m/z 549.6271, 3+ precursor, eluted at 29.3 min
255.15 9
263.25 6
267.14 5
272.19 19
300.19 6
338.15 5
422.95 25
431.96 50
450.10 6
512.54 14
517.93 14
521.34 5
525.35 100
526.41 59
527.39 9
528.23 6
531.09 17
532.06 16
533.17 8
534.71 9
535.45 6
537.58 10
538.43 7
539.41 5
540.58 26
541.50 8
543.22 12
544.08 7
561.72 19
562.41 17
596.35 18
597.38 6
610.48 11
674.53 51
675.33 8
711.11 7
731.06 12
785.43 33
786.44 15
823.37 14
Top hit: WIKEIDEHAPGVPR (very high)
PTMs: none | Formula: C75H115N21O21 | Monoisotopic mass: 1645.8576 Da | Precursor error: +1.1 ppm | Bond coverage: 6 of 13 | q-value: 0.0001 | Residues the ladder does not order: K3-D6, E7-H8, P10-V12, P13-R14
Fragment matches: [(255.15, "y2-17"), (263.25, "y5^2"), (272.19, "y2"), (300.19, "b2"), (422.95, "y8-18^2"), (431.96, "y8^2"), (450.10, "y12^3"), (525.35, "y5"), (561.72, "b9^2"), (596.35, "y6"), (597.38, "y6+i"), (610.48, "y11^2 or b10^2"), (674.53, "y12^2"), (731.06, "y13^2"), (785.43, "b6"), (786.44, "b6+i")]

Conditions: Conditions of this sample: run type: standard; material: synthetic tryptic peptide pool. Instrument and fragmentation method: Orbitrap Fusion ETD, CID. Low-resolution MS/MS; allow 0.5 m/z on fragment masses. Origin: chemical peptide synthesis.